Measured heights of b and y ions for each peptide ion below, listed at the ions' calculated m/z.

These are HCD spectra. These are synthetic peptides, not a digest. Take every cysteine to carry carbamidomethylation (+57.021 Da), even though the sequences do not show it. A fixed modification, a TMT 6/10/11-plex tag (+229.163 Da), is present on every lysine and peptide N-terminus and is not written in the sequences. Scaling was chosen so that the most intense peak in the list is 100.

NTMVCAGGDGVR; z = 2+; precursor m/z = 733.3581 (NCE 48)
175.119	70	y1
274.187	4	y2
331.209	100	y3
344.213	39	b1
445.261	48	b2
560.279	4	y6
576.301	45	b3
631.316	6	y7
675.370	20	b4
791.346	6	y8
835.400	7	b5
890.415	3	y9
906.438	2	b6
1021.455	2	y10
1122.503	2	y11

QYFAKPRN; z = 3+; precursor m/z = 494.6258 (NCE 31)
120.081	6	imm. F
133.061	4	y1
358.229	11	b1
386.215	7	y3
481.293	4	y6^2
521.292	14	b2
548.831	100	b5^2
562.824	13	y7^2
597.358	4	b6^2
668.361	10	b3
739.398	5	b4
814.510	3	y5
1124.641	4	y7

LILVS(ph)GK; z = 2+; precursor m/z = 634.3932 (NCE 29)
343.254	77	b1
376.276	25	y1
433.297	100	y2
456.338	81	b2
569.422	57	b3
600.296	26	y3
668.491	38	b4
812.448	13	y5
925.532	10	y6

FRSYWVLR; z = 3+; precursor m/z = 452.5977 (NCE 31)
175.119	100	y1
194.139	2	y3^2
267.173	34	b2^2
287.179	4	y4^2
288.203	29	y2
310.690	11	b3^2
377.239	8	b1
387.271	72	y3
392.221	8	b4^2
485.261	56	b5^2
490.277	2	y7^2
534.795	92	b6^2
573.351	81	y4
591.337	56	b7^2
736.414	23	y5
783.435	3	b4
823.446	27	y6
969.514	13	b5
1068.583	12	b6

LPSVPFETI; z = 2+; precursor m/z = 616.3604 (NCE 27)
132.102	5	y1
233.150	31	y2
343.254	8	b1
362.192	2	y3
527.339	4	b3
606.313	20	y5
626.407	100	b4
870.529	17	b6
999.571	29	b7
1100.619	3	b8

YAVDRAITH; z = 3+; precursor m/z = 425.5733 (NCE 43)
156.077	100	y1
257.124	16	y2
370.208	2	y3
393.234	41	b1
417.737	59	b5^2
441.246	2	y4
453.256	8	b6^2
464.271	50	b2
509.798	4	b7^2
563.339	26	b3
597.347	2	y5
678.366	31	b4
712.374	2	y6
811.442	2	y7
834.467	5	b5
882.479	6	y8

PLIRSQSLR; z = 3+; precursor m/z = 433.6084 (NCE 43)
175.119	100	y1
288.203	7	y2
327.223	6	b1
355.250	8	b4^2
375.235	16	y3
398.766	6	b5^2
430.259	5	y7^2
440.307	65	b2
462.795	15	b6^2
486.801	4	y8^2
503.294	13	y4
506.311	11	b7^2
553.391	13	b3
590.326	33	y5

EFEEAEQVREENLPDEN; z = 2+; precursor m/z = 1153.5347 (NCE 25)
262.103	1	y2
359.213	16	b1
377.130	1	y3
474.183	53	y4
506.281	6	b2
587.267	8	y5
635.324	14	b3
674.341	1	b9^2
701.310	3	y6
738.862	3	b10^2
764.366	14	b4
803.383	11	b11^2
830.353	3	y7
835.404	7	b5
860.405	13	b12^2
916.947	59	b13^2
959.395	2	y8
964.446	11	b6
965.473	8	b14^2
1022.987	100	b15^2
1087.508	44	b16^2
1092.505	6	b7
1115.496	8	y9
1191.573	7	b8
1214.565	3	y10
1342.623	3	y11
1542.703	2	y13
1832.886	2	b13

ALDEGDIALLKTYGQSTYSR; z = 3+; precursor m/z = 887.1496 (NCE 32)
529.318	100	b3
799.482	50	b11^2
830.409	100	b6
915.520	100	y14^2